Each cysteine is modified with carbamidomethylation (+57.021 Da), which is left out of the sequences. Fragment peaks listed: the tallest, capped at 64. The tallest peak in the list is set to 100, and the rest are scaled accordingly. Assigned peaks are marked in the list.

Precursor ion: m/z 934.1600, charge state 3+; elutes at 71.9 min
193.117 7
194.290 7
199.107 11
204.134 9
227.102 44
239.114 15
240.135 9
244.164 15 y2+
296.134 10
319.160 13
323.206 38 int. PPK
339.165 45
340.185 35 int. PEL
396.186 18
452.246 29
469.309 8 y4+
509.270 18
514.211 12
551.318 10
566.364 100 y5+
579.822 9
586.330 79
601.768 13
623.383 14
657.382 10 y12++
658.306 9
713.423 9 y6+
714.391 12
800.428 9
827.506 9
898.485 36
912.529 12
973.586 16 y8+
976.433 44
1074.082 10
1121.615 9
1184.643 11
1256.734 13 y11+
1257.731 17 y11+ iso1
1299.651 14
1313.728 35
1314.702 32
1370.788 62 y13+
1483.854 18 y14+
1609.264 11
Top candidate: [+42.0106]-PPCPRCPAPELLGGPSVFLFPPKPK
Conf.: 90%
Could also be: -
Formula: C131H202N32O32S2 | Precursor error: -0.8 ppm | Intensity explained: 35% | Protein: Immunoglobulin heavy constant gamma 3 (IGHG3, P01860) | Organism: Homo sapiens | Residues the ladder does not order: P1-L11, P15-V17, F18-L19, P22-K23, P24-K25

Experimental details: Sample origin: Homo sapiens. The sample: material: serum antibodies; extract: desmoglein affinity column unbound fraction; method: LC-MS/MS, Q Exactive Plus. Precursors were fragmented using HCD.